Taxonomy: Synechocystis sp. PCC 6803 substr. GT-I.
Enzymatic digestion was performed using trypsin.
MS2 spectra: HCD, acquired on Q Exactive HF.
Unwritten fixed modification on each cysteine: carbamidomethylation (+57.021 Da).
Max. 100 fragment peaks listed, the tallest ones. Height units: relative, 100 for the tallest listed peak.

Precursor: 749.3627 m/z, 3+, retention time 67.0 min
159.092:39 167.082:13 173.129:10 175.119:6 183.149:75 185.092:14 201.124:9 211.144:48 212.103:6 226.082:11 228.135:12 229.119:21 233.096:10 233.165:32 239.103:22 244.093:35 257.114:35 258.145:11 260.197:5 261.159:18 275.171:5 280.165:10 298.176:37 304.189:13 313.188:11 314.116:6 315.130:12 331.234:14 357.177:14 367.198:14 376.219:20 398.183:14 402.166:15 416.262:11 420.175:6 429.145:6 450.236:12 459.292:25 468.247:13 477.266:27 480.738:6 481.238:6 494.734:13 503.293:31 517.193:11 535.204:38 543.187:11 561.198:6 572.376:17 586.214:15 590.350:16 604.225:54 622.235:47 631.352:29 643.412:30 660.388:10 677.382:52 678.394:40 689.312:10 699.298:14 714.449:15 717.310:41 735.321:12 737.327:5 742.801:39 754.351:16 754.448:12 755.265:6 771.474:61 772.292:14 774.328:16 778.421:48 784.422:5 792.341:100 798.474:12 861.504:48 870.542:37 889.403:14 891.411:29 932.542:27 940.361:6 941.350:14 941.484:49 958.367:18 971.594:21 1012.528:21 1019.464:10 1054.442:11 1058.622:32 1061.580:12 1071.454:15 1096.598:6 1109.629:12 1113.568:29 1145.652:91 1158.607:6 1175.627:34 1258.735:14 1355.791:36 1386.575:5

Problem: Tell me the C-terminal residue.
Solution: Lysine (K).

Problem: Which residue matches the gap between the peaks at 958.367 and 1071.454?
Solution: Taking the difference yields 113.087, in agreement with leucine or isoleucine (L/I), residue mass 113.084.

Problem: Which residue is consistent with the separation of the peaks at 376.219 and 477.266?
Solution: Subtraction gives 101.047, which matches the residue mass of threonine (T) (101.048).

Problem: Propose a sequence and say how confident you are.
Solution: EMADNPNWINEAIASITTQK
P(correct): 99%
Lower-ranked matches: none close

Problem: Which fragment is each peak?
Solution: immonium W at 159.09, a2 at 233.10, y2-NH3 at 258.15, y2 at 275.17, b3-H2O at 314.12, y3 at 376.22, b4-H2O at 429.15, y4 at 477.27, b5-H2O at 543.19, b5 at 561.20, y5 at 590.35, y6 at 677.38, b7-NH3 at 755.27, b7 at 772.29, y8 at 861.50, y9 at 932.54, b8-H2O at 940.36, b8-NH3 at 941.35, b8 at 958.37, y10 at 1061.58, b9 at 1071.45, y11-NH3 at 1158.61, y11 at 1175.63
Another precursor seems to contribute: FLEGSELNELTAYFQSGALR, 3+, precursor 749.04. Ions: y1 at 175.12, b2 at 261.16, y4 at 416.26, y5 at 503.29, y6 at 631.35, y7 at 778.42, y8 at 941.48, b9 at 1019.46, y10 at 1113.57